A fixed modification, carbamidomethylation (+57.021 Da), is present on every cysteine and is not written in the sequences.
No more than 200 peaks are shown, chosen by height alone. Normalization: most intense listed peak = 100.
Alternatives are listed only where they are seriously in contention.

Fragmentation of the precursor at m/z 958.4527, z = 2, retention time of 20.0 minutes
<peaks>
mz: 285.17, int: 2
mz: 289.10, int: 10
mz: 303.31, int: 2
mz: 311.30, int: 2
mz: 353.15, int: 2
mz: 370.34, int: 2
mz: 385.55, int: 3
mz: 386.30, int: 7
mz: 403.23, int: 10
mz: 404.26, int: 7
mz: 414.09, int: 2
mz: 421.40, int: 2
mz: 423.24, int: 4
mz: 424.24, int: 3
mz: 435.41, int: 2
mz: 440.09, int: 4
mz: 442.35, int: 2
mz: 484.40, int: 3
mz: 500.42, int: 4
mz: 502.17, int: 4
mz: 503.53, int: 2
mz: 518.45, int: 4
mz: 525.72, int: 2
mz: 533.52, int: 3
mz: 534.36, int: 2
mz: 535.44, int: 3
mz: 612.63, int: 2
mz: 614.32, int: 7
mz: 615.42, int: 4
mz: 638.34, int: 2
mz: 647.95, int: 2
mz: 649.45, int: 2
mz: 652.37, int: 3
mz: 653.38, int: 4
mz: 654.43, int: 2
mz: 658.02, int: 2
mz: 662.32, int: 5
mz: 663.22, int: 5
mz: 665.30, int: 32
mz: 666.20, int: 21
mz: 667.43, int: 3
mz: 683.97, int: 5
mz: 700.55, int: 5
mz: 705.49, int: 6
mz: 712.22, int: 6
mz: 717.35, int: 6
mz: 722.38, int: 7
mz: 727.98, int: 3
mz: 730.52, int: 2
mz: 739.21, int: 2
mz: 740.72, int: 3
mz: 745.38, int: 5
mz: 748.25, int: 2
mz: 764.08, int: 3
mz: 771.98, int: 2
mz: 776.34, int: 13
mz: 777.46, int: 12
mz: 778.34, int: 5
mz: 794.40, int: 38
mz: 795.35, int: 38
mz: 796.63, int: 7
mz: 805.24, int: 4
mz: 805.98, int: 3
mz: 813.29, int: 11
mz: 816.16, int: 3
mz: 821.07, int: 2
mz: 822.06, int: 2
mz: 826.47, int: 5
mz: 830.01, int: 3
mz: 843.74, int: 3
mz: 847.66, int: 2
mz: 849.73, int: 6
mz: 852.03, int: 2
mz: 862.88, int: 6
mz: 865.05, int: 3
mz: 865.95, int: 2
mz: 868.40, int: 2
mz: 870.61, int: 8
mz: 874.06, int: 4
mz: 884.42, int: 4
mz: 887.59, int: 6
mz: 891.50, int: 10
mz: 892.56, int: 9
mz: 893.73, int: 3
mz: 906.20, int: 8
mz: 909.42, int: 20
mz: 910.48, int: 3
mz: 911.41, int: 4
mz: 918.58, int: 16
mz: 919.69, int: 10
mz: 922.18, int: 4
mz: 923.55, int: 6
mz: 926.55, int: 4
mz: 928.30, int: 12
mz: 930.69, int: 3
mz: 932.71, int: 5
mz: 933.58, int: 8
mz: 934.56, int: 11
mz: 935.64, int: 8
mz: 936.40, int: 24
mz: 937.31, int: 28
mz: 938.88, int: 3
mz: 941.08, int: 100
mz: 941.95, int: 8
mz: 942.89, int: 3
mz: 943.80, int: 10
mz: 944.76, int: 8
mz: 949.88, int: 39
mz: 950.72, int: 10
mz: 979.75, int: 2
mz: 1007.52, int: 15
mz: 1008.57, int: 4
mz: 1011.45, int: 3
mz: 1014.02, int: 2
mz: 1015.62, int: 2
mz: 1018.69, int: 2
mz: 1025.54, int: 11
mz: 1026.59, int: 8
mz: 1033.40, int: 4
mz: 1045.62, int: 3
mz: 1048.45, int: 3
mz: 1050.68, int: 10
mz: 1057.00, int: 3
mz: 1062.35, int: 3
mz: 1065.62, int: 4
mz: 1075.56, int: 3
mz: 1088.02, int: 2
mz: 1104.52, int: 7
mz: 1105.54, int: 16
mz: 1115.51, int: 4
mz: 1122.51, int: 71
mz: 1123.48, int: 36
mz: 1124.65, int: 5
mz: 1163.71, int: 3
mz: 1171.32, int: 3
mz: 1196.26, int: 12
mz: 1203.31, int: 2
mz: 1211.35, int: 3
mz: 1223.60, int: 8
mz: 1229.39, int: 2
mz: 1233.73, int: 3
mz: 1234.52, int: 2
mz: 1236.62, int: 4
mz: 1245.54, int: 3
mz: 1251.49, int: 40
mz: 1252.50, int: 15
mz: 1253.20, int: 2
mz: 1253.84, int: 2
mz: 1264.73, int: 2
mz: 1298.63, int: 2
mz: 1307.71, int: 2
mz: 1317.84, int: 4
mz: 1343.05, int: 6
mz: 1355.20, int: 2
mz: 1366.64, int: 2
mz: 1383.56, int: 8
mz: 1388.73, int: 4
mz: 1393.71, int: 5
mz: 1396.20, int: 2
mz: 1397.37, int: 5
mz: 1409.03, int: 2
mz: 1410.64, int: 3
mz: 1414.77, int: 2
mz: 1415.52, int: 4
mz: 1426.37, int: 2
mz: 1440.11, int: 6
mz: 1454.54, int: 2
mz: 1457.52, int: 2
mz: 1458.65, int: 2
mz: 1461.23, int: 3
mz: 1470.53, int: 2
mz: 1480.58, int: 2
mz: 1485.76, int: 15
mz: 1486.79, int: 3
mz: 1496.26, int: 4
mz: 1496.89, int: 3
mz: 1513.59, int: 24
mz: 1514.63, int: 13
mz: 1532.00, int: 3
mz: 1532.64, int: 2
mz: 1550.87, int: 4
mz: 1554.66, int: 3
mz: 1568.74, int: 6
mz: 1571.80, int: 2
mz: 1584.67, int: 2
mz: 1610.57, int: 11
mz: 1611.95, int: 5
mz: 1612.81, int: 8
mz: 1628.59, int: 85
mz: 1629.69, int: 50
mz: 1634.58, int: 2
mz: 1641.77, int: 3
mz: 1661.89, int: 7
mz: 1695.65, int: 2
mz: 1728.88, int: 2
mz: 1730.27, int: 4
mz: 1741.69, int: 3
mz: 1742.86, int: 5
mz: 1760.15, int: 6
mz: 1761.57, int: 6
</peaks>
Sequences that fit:
#1 AVSQSNTYRDEYVNGGR, 99%
Modified residues: none; Calculated mass: 1914.8820 Da; Mass error: +4.6 ppm; Share of listed intensity explained: 28%; Bond coverage: 7 of 16; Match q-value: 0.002; Residues the ladder does not order: A1-R9
Fragment matches: 289.10: y3; 403.23: y4; 502.17: y5; 665.30: y6; 794.40: y7; 909.42: y8; 1007.52: b9; 1122.51: b10; 1251.49: b11; 1513.59: b13; 1741.69: b16; 776.34: y7-H2O; 1048.45: y9-NH3; 1104.52: b10-H2O; 1105.54: b10-NH3; 1223.60: a11; 949.88: precursor-H2O 2+; 910.48: y8 13C; 1008.57: b9 13C; 1123.48: b10 13C; 1252.50: b11 13C; 1514.63: b13 13C

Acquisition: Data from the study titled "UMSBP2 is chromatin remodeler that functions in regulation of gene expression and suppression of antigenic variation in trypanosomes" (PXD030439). The analysed material came from Trypanosoma brucei. The study examines whether the Trypanosoma brucei zinc-finger protein UMSBP2 acts as a chromatin remodeler. Proteins binding UMSBP2 were captured from cell lysate on an affinity column carrying UMSBP2, eluted with high salt, separated by SDS-PAGE, and gel bands were identified by LC-MS/MS. Experimental condition: material: cell lysate; treatment: affinity pull-down with TbUMSBP2 bait; extract: high-salt eluate, SDS-PAGE gel band, tryptic digest. Cleavage enzyme: trypsin. Which instrument and fragmentation? LTQ Orbitrap and CID. Fragment m/z values are accurate only to about 0.5.